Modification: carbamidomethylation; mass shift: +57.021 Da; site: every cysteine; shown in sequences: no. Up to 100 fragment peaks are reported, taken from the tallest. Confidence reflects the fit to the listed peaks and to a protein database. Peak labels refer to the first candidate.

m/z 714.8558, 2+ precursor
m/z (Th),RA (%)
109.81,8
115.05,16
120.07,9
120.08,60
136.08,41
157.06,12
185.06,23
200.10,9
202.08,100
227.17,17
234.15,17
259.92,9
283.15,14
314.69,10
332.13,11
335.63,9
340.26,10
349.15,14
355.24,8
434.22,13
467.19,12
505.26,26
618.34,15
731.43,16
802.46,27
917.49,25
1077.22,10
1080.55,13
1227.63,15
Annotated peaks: {"y2 +SK": 234.15, "y4 +AE": 434.22, "y5 +A": 505.26, "y6 +L": 618.34, "y7 +L": 731.43, "y8 +A": 802.46, "y9 +D": 917.49, "y10 +Y": 1080.55, "y11 +F": 1227.63, "b2 +SN": 202.08, "b3 +F": 349.15, "b2-NH3": 185.06, "b3-NH3": 332.13, "internal-LL": 227.17, "Imm-F": 120.08, "Imm-Y": 136.08}
Match: SNFYDALLAAESK [99%]
Elemental formula: C64H97N15O22; Calculated monoisotopic mass: 1427.6933 Da; Precursor error: +2.6 ppm; Share of listed intensity explained: 76%; Protein match: Ribonuclease (LOC112289602, A9TJW2); Location: 534-546; Taxon: Physcomitrium patens

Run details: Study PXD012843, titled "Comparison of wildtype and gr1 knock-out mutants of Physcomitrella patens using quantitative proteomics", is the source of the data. Organism(s): Physcomitrium patens. The sample: material: protonema; treatment: high light; time: 1 h; mixed genotypes: wild type background (plastid roGFP2 sensor line) and gr1 knockout. Cleavage enzyme: trypsin. MS/MS on Q Exactive, fragmentation by HCD.